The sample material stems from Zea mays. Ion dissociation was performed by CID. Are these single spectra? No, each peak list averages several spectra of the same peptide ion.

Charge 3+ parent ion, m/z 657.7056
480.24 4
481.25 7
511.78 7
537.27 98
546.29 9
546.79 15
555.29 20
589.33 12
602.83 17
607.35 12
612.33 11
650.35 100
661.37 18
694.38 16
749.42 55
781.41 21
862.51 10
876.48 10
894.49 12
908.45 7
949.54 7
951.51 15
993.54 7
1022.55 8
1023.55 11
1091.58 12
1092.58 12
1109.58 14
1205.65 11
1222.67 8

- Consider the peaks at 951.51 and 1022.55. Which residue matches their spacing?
  Observed 71.04, residue mass 71.04, matched to alanine (A).

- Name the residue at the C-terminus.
  Residue: arginine (R).

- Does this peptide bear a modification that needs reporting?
  No, there is none to report.

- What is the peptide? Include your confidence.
  AIATHLSSLGASLVLGYAAR (confident, 99%)

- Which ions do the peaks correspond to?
  y6 650.35; y5 537.27; y7 749.42; b8 781.41; b12^2 555.29; b14^2 661.37; b13-18^2 602.83; b7 694.38; b10 951.51; b12 1109.58; b6 607.35; b6-18 589.33; b12-18 M+1 1092.58; b9 894.49; b12-18 1091.58; y8 862.51; b9-18 876.48; b12-18^2 546.29; b11 1022.55; b13 1222.67; y9 949.54; b11^2 511.78; y4 480.24

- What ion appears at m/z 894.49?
  That peak, m/z 894.49, is b9: the first 9 residues (AIATHLSSL), charge 1+.